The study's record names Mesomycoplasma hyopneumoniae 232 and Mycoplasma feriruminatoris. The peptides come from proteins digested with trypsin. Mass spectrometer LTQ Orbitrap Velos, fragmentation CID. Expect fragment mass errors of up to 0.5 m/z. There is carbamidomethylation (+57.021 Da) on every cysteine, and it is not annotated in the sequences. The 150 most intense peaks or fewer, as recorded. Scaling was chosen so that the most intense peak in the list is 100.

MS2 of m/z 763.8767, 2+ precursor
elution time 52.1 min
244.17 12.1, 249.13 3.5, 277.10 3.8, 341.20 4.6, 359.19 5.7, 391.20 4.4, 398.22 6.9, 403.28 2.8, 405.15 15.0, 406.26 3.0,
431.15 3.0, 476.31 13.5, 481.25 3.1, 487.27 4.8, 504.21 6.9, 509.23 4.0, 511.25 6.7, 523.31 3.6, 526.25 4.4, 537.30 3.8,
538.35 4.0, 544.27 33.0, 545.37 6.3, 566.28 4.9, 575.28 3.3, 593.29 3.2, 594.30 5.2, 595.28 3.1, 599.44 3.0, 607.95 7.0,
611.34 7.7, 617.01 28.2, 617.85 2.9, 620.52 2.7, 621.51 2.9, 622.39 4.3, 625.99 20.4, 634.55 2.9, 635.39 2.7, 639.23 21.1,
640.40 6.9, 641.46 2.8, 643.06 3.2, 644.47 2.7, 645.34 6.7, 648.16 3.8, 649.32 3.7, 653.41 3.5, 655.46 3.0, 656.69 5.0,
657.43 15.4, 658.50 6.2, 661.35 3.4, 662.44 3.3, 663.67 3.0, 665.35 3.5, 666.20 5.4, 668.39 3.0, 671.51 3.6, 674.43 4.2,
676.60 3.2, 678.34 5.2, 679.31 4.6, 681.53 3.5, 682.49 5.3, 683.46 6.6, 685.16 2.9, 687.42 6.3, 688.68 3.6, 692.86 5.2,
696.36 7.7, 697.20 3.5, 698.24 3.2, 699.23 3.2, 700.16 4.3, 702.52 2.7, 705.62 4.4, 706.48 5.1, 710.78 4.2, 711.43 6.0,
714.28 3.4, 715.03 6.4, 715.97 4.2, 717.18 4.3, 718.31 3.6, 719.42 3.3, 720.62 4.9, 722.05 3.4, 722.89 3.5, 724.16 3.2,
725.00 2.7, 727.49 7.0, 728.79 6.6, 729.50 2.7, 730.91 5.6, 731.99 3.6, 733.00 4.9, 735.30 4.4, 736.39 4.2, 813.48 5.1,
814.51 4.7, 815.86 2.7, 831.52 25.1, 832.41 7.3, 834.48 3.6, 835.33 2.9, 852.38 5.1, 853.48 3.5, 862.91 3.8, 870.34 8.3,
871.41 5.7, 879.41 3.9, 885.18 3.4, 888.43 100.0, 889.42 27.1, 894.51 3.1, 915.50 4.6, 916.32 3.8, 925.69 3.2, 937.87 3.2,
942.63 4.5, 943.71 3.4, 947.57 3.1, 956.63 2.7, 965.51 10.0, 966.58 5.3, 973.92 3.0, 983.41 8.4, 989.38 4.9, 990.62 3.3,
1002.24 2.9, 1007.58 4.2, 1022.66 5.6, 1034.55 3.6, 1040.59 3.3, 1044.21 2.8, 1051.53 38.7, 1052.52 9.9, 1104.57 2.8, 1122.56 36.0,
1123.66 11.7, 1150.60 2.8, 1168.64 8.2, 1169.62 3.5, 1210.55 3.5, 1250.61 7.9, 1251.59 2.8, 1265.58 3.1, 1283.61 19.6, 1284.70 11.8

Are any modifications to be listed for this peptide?
No.

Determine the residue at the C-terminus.
That is lysine (K).

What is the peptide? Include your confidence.
* YLQAYGSSIGQDPK | 99%

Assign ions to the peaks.
y2+ at 244.17; a2+ at 249.13; b2+ at 277.10; y3-H2O+ at 341.20; y3+ at 359.19; b3+ at 405.15; b3+ iso1 at 406.26; b4+ at 476.31; y4+ at 487.27; y5+ at 544.27; y5+ iso1 at 545.37; a5+ at 611.34; y12-H2O++ at 617.01; b5-NH3+ at 622.39; y12++ at 625.99; b5+ at 639.23; y6+ at 657.43; y6+ iso1 at 658.50; a6+ at 668.39; b6-H2O+ at 678.34; b6+ at 696.36; b6+ iso1 at 697.20; y8+ at 831.52; y8+ iso1 at 832.41; b8-H2O+ at 852.38; b8+ at 870.34; y9+ at 888.43; y9+ iso1 at 889.42; b9-H2O+ at 965.51; b9-H2O+ iso1 at 966.58; b9+ at 983.41; b10+ at 1040.59; y10+ at 1051.53; y10+ iso1 at 1052.52; y11-H2O+ at 1104.57; y11+ at 1122.56; y11+ iso1 at 1123.66; b11-H2O+ at 1150.60; b11+ at 1168.64; b11+ iso1 at 1169.62; y12+ at 1250.61; y12+ iso1 at 1251.59; b12-H2O+ at 1265.58; b12+ at 1283.61; b12+ iso1 at 1284.70

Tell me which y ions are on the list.
y2, y3, y4, y5, y6, y8, y9, y10, y11 and y12.